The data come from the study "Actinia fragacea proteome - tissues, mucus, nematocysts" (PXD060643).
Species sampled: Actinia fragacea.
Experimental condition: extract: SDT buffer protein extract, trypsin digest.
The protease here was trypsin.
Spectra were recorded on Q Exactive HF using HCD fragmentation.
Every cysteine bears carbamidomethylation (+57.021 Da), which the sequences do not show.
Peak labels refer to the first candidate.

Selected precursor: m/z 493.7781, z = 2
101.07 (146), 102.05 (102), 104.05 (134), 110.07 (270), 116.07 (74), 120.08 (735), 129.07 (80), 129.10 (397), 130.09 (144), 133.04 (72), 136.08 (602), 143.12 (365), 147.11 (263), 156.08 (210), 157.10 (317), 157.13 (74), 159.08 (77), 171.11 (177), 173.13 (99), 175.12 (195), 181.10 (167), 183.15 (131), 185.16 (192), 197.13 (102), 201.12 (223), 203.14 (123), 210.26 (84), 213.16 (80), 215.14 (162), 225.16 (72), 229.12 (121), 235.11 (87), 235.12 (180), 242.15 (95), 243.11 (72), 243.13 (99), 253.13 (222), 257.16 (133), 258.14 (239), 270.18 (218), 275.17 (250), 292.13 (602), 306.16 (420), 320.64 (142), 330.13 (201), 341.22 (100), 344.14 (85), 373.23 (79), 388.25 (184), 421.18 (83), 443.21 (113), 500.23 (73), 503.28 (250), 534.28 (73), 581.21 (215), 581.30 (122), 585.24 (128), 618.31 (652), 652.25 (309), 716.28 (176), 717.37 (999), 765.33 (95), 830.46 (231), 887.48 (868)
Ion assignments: 717.37 = y6, 887.48 = y8, 618.31 = y5, 129.10 = a2, 157.10 = b2, 147.11 = y1, 275.17 = y2, 503.28 = y4, 258.14 = y2-NH3, 830.46 = y7, 270.18 = b3, 330.13 = int. VDD, 388.25 = y3, 101.07 = imm Q, 130.09 = y1-NH3, 257.16 = y2-H2O, 443.21 = int. IVDD, 344.14 = int. DDL
Proposed sequence: VGIVDDLQK, near certain
Mods: none
Calculated mass: 985.5444 Da
Mass error: -2.8 ppm
Share of listed intensity explained: 41%
Bonds covered: 8 of 8